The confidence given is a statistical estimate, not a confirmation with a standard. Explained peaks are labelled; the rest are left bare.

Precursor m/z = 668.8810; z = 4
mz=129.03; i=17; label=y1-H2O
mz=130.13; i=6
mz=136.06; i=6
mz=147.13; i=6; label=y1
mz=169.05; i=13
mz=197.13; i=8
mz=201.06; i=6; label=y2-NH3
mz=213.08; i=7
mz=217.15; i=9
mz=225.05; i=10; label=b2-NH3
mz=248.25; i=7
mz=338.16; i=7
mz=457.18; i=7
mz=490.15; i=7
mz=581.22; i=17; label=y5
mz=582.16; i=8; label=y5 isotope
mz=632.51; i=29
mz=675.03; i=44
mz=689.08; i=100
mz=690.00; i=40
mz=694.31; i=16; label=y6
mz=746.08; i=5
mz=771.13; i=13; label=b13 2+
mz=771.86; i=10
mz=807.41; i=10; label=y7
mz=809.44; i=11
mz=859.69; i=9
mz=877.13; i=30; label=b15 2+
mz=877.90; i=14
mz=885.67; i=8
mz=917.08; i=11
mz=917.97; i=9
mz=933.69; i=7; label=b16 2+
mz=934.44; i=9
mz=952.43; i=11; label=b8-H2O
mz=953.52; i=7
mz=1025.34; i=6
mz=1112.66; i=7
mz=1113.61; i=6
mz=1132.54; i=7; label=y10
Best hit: KISFKPLREALQEPDILITDFAK (90%)
Error: +0.0 ppm
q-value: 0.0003

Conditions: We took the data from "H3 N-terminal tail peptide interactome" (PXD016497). This one is from Xenopus laevis. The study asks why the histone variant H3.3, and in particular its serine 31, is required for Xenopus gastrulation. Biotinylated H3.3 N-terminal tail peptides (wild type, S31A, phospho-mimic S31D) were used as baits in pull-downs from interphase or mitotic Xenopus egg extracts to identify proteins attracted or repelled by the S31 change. Experimental condition: material: egg extract; extract: biotinylated H3.3 N-terminal tail peptide pull-down, streptavidin beads. The protease here was trypsin. Measured on Orbitrap Fusion (HCD). Expect fragment mass errors of up to 0.5 m/z.